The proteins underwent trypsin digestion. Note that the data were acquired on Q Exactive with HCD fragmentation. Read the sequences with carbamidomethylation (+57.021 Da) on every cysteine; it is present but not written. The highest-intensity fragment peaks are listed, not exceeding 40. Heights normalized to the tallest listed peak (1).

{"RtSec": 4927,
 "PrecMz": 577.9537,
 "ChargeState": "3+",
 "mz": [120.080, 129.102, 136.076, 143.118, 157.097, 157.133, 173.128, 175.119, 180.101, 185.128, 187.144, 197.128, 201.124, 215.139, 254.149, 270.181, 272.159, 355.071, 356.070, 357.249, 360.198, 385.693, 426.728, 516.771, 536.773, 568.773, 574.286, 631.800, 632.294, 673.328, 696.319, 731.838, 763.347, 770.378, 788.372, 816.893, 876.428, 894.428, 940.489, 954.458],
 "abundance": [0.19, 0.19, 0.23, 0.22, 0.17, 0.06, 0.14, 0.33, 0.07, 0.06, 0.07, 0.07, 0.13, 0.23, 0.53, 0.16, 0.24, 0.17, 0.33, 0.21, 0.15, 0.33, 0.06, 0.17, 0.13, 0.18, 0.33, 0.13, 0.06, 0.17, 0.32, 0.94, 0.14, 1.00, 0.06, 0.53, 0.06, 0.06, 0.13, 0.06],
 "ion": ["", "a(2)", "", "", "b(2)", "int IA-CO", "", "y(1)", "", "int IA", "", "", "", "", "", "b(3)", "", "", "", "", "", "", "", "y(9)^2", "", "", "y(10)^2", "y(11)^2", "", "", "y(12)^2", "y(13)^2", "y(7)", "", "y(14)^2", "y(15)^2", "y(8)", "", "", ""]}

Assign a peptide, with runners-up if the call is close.
VGIAEDDRLGGTCVNR
Posterior probability: 0.99

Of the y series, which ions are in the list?
y1, y7, y8, y9, y10, y11, y12, y13, y14 and y15.

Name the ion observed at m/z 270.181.
The ion b(3) gives the peak at m/z 270.181; it corresponds to the first 3 residues (VGI), charge 1+.

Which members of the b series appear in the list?
b2 and b3.